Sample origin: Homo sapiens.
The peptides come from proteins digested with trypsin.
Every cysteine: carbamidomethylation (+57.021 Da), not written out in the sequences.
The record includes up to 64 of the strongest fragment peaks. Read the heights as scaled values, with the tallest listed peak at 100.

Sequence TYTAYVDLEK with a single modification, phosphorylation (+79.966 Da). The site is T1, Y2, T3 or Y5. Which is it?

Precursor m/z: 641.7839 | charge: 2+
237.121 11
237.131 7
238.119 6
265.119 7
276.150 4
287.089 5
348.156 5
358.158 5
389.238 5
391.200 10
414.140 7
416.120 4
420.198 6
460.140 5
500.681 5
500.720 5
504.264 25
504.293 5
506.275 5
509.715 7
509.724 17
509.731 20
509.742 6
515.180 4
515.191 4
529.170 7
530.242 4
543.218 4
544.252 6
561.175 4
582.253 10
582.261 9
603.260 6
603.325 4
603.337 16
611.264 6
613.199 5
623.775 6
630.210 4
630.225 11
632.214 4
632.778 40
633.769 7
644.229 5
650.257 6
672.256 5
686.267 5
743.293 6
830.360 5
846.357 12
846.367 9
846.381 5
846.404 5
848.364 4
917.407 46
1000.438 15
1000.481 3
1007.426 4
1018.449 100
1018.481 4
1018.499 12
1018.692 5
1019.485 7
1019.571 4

y(6) at 846.367 and y(7) at 917.407: consistent with Y5, not with T3. The modification must be on Y5, not on Y2, to fit y(8)^2 at 509.731, y(7) at 917.407 and y(8) at 1018.449. Looking at y(8)^2 at 509.731, y(7) at 917.407 and y(8) at 1018.449, the match is with Y5, not with T1. Y5 is the site: TYTAY(+79.97)VDLEK.

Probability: 99%
Peaks accounted for: 237.121 a(2), 265.119 b(2), 276.150 y(2), 348.156 b(3)-H2O, 389.238 y(3), 414.140 internal AY(+79.97)V, 416.120 internal TAY(+79.97), 500.720 y(8)-H2O^2, 504.264 y(4), 509.731 y(8)^2, 515.191 internal TAY(+79.97)V, 529.170 internal AY(+79.97)VD, 582.253 y(9)-H2O^2, 603.337 y(5), 632.778 prec-H2O^2, 846.367 y(6), 917.407 y(7), 1000.438 y(8)-H2O, 1007.426 b(8), 1018.449 y(8)